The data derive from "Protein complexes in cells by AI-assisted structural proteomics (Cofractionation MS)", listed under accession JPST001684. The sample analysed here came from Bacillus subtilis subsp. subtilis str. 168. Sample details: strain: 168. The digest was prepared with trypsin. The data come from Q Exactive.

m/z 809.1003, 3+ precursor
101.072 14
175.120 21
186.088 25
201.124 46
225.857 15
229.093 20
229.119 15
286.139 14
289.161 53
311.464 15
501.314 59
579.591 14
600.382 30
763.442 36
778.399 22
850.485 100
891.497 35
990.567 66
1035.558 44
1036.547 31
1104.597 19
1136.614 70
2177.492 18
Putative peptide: DLGLEHLLVNNATGQSYVLVNR
ID confidence: 0.99
Formula: C106H173N31O34
Calculated monoisotopic mass: 2424.2761 Da
Precursor mass error: +1.2 ppm
Explained intensity: 88%
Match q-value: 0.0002
Protein match: Coproporphyrinogen III oxidase (cgoX, P32397)
Position in protein: 80-101
Protein's organism: Bacillus subtilis
Precursor neutral mass: 2424.279 Da
Matched peaks: imm. Q 101.072 | y1 175.120 | internal NA 186.088 | a2 201.124 | internal NN 229.093 | b2 229.119 | b3 286.139 | y2 289.161 | y4 501.314 | y5 600.382 | y6 763.442 | b7 778.399 | y7 850.485 | b8 891.497 | b9 990.567 | y9 1035.558 | b10 1104.597 | y10 1136.614